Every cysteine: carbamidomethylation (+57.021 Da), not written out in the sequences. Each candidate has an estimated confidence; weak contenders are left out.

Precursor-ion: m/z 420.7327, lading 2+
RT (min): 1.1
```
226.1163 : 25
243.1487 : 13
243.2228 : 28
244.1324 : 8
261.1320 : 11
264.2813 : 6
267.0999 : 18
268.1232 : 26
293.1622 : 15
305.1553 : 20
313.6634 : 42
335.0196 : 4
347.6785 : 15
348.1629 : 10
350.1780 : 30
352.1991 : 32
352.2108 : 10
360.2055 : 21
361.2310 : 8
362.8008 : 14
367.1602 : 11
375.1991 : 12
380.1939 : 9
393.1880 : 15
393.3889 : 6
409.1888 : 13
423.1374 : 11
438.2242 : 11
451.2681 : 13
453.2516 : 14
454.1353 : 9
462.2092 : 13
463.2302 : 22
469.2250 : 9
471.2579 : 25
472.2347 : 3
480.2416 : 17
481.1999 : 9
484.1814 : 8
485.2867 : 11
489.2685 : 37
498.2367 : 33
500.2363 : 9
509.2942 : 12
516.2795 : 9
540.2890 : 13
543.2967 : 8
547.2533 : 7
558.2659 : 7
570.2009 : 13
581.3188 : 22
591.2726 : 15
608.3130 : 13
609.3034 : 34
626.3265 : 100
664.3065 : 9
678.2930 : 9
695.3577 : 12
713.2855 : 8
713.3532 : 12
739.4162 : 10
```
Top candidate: TLHEVNK
Estimated probability: 0.85
Modifications: none; Formula: C36H61N11O12; Mass error: +0.9 ppm; Share of listed intensity explained: 38%; Cleavages seen: 4 of 6; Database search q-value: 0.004; Species: Brucella abortus; Neutral mass: 839.451 Da; Stretches of unproven order: E4-N6
Peak assignments:
244.1324: y2-NH3+
305.1553: y5-NH3++
313.6634: y5++
347.6785: b6++
352.1991: b3+
380.1939: int LHE
463.2302: b4-H2O+
471.2579: y4-H2O+
472.2347: y4-NH3+
489.2685: y4+
608.3130: y5-H2O+
609.3034: y5-NH3+
626.3265: y5+
739.4162: y6+

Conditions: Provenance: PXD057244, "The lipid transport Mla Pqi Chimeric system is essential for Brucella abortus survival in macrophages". Organism(s): Brucella abortus. The proteins had been digested by trypsin. Run on timsTOF Pro.